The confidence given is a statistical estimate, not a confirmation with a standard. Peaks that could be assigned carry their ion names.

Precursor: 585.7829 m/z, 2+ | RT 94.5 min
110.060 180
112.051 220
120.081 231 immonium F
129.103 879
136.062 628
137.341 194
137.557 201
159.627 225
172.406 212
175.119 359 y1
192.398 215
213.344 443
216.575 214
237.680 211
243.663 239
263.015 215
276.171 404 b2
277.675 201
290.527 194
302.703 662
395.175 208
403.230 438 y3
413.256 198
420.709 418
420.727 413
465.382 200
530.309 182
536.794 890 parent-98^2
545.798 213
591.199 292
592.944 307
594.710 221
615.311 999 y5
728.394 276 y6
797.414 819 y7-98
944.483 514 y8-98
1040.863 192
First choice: KFS[Phospho]IPDLDR
ID confidence: firm
Close rivals: nothing close
Molecular formula: C49H80N13O18P; Monoisotopic mass: 1169.5482 Da; Precursor mass error: +2.6 ppm; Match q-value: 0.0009; Protein match: Protein DPCD (DPCD, Q9BVM2); Position in protein: 139-147; Protein's organism: Homo sapiens; Neutral mass: 1169.551 Da; Order taken from the database: K1-F2, P5-D6, L7-D8

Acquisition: The sample comes from Homo sapiens. Sample details: material: brain tissue, hippocampal formation; clinical group: Alzheimer's disease (Braak stage III-IV); extract: Fe(III)-IMAC phosphopeptide enrichment. Peptides were produced with trypsin as the protease. For these measurements the instrument was Q Exactive HF and fragmentation was done by HCD.